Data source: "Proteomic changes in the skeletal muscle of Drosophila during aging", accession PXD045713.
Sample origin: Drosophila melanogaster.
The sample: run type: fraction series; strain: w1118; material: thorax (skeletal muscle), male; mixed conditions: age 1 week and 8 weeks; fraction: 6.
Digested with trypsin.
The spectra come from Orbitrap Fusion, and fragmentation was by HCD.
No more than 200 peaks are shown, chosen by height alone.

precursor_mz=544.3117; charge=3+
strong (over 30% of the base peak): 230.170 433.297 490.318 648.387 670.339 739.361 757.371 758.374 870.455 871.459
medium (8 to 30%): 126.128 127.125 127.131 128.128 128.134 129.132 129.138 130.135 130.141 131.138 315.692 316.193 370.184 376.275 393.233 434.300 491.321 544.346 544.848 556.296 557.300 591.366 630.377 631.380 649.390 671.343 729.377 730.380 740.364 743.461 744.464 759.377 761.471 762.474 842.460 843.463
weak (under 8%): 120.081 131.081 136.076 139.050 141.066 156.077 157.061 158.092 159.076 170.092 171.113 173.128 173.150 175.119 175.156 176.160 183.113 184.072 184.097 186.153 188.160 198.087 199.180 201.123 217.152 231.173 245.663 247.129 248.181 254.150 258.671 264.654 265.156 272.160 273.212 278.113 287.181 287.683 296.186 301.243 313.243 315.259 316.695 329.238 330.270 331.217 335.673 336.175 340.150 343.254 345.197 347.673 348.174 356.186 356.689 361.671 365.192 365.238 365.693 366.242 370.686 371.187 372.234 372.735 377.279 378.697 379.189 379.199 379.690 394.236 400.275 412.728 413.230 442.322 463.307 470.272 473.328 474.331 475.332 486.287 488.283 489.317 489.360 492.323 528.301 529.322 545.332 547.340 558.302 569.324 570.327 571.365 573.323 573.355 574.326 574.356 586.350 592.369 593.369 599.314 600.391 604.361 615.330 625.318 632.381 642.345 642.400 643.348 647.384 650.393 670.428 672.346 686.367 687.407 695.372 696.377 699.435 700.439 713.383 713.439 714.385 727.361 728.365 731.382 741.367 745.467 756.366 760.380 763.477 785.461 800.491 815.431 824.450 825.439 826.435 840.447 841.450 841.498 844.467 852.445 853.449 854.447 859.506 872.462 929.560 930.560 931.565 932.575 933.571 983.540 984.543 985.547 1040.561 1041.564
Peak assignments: 376.28 [y1+ +K(+229.16)], 433.30 [y2+ +G], 217.15 [y2++], 490.32 [y3+ +G], 245.66 [y3++], 591.37 [y4+ +T], 296.19 [y4++], 648.39 [y5+ +G], 761.47 [y6+ +I], 393.23 [b1+ +(+229.16)-Y], 556.30 [b2+ +Y], 670.34 [b3+ +N], 757.37 [b4+ +S], 870.46 [b5+ +I], 983.54 [b6+ +I], 1040.56 [b7+ +G], 573.36 [y4-H2O+], 287.18 [y4-H2O++], 630.38 [y5-H2O+], 315.69 [y5-H2O++], 743.46 [y6-H2O+], 372.23 [y6-H2O++], 739.36 [b4-H2O+], 852.45 [b5-H2O+], 365.24 [a1+], 528.30 [a2+], 642.35 [a3+], 729.38 [a4+], 842.46 [a5+], 131.08 [GT-CO internal], 141.07 [GT-H2O internal], 159.08 [GT internal], 171.11 [IG internal], 173.13 [SI-CO internal], 183.11 [SI-H2O internal], 201.12 [SI internal], 254.15 [IGT-H2O internal], 272.16 [IGT internal], 278.11 [YN internal], 136.08 [Y immonium], 230.17 [whole tag], 126.13 [tag reporter], 127.13 [tag reporter], 127.13 [tag reporter], 128.13 [tag reporter], 128.13 [tag reporter], 129.13 [tag reporter], 129.14 [tag reporter], 130.14 [tag reporter], 130.14 [tag reporter], 131.14 [tag reporter], 231.17 [whole tag iso1], 287.68 [y4-H2O++ iso1], 316.19 [y5-H2O++ iso1], 316.70 [y5-H2O++ iso2], 366.24 [a1+ iso1], 372.74 [y6-H2O++ iso1], 377.28 [y1+ iso1], 394.24 [b1+ iso1], 434.30 [y2+ iso1], 491.32 [y3+ iso1], 492.32 [y3+ iso2], 557.30 [b2+ iso1], 558.30 [b2+ iso2], 574.36 [y4-H2O+ iso1], 592.37 [y4+ iso1], 593.37 [y4+ iso2], 631.38 [y5-H2O+ iso1], 632.38 [y5-H2O+ iso2], 643.35 [a3+ iso1], 649.39 [y5+ iso1], 650.39 [y5+ iso2], 671.34 [b3+ iso1], 672.35 [b3+ iso2], 730.38 [a4+ iso1], 731.38 [a4+ iso2], 740.36 [b4-H2O+ iso1], 741.37 [b4-H2O+ iso2], 744.46 [y6-H2O+ iso1], 745.47 [y6-H2O+ iso2], 758.37 [b4+ iso1], 759.38 [b4+ iso2], 760.38 [b4+ iso3], 762.47 [y6+ iso1], 763.48 [y6+ iso2], 843.46 [a5+ iso1], 844.47 [a5+ iso2], 853.45 [b5-H2O+ iso1], 854.45 [b5-H2O+ iso2], 871.46 [b5+ iso1], 872.46 [b5+ iso2], 1041.56 [b7+ iso1]
Possible sequences:
#1 (+229.16)-YYNSIIGTGGK(+229.16): 99%
Modified residues: a TMT 6/10/11-plex tag on the N-terminus and a TMT 6/10/11-plex tag on K11
Elemental formula: C69[13C]8H121N15[15N]2O21
Calculated mass: 1629.9132 Da
Precursor mass error: +0.0 ppm
Intensity explained: 85%
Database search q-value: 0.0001
Precursor neutral mass: 1629.913 Da
Order taken from the database: none